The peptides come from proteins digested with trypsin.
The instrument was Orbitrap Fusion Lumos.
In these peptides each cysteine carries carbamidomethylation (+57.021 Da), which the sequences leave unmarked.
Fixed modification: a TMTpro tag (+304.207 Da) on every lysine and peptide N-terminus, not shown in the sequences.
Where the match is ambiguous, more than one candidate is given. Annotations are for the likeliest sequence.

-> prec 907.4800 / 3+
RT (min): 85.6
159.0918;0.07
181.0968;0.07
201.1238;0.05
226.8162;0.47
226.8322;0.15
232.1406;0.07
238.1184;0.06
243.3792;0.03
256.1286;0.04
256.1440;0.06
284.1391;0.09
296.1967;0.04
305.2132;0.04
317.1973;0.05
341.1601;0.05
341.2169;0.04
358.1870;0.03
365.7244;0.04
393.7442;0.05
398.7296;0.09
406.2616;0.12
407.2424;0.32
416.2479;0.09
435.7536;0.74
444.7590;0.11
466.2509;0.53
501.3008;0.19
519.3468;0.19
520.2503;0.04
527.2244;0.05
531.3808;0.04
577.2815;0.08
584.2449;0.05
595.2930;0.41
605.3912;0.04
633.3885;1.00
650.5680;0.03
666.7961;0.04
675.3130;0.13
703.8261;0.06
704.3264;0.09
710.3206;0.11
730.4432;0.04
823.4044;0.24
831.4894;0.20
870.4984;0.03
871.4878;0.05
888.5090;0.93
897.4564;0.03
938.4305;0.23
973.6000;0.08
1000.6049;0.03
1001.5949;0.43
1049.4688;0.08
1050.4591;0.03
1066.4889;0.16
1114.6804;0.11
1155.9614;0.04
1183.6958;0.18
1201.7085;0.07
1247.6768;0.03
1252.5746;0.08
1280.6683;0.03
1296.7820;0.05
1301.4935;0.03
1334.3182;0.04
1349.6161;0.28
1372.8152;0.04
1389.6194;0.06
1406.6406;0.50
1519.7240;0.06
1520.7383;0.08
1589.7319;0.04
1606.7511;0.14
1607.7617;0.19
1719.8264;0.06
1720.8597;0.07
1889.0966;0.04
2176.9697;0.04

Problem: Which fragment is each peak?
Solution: immonium W (159.0918), internal IS (201.1238), y2 (232.1406), internal PTG-H2O (238.1184), internal PTG (256.1286), internal PW-CO (256.1440), internal PW (284.1391), cleaved tag (305.2132), internal GPW (341.1601), b1 (406.2616), y4 (466.2509), b2 (519.3468), internal PWQD (527.2244), y5-H2O (577.2815), y5 (595.2930), a3 (605.3912), b3 (633.3885), y11-NH3++ (666.7961), y11++ (675.3130), y12++ (703.8261), y12++ isotope (704.3264), y6 (710.3206), b4 (730.4432), y7 (823.4044), b5 (831.4894), b6-H2O (870.4984), b6-NH3 (871.4878), b6 (888.5090), y8 (938.4305), a7 (973.6000), b7 (1001.5949), y9-NH3 (1049.4688), y9 (1066.4889), b8 (1114.6804), b9-H2O (1183.6958), b9 (1201.7085), y10 (1252.5746), b10-H2O (1296.7820), y11 (1349.6161), y12-NH3 (1389.6194), y12 (1406.6406), y13 (1519.7240), y13 isotope (1520.7383), y14-NH3 (1589.7319), y14 (1606.7511), y14 isotope (1607.7617), y15 (1719.8264)

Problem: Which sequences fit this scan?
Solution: TINPTGIISIGPWQDLDEPHGR
Confidence in the match: near certain, 99%
Also possible: none

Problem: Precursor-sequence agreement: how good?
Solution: The m/z calculates to 907.4824, so the error is -2.7 ppm.